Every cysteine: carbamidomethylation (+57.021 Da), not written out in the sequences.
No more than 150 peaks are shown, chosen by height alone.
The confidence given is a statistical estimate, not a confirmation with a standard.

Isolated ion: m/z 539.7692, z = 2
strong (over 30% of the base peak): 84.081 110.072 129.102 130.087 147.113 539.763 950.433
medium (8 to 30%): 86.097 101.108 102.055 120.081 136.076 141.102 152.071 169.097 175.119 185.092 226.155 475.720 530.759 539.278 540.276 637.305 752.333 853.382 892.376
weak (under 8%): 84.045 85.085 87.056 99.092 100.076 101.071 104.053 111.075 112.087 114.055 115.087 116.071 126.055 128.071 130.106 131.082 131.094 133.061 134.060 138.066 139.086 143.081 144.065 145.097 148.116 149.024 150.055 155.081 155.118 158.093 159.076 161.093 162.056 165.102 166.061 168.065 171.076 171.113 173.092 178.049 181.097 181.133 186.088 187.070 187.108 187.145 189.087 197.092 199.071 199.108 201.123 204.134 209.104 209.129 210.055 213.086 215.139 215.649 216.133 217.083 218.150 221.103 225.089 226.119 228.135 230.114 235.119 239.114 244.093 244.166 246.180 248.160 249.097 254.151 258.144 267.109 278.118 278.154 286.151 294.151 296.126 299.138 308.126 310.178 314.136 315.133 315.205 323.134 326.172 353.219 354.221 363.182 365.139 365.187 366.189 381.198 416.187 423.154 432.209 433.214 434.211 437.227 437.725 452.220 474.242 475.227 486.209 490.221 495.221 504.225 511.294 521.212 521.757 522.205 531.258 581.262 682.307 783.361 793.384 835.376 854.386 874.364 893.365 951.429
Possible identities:
  KPTDYNGQR (confident, 99%)
PTMs: none
Formula: C45H71N15O16
Calculated mass: 1077.5203 Da
Precursor error: +3.3 ppm
Share of listed intensity explained: 30%
Cleavages seen: 6 of 8
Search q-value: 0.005
Protein match: Protein disulfide-isomerase A6 homolog (pdi-6, Q11067)
Location: 109-117
Species: Caenorhabditis elegans
Annotated peaks:
84.045: imm Q-NH3
84.081: imm K-NH3
85.085: imm K-NH3 iso1
87.056: imm N
101.071: imm Q
101.108: a(1)
112.087: imm R-NH3
136.076: imm Y
158.093: y(1)-NH3
175.119: y(1)
209.129: b(2)-NH3
226.155: b(2)
286.151: y(2)-NH3
296.126: int PTD-H2O
310.178: b(3)-NH3
314.136: int PTD
474.242: y(4)
475.720: y(8) 2+
530.759: prec-H2O 2+
531.258: prec-H2O 2+ iso1
637.305: y(5)
752.333: y(6)
835.376: y(7)-H2O
853.382: y(7)
854.386: y(7) iso1
950.433: y(8)
951.429: y(8) iso1

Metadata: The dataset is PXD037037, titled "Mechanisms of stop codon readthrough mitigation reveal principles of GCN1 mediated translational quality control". Species in the dataset: Caenorhabditis elegans and Homo sapiens. Enzymatic digestion was performed using trypsin. The instrument in this experiment was Q Exactive HF; ions were fragmented by HCD.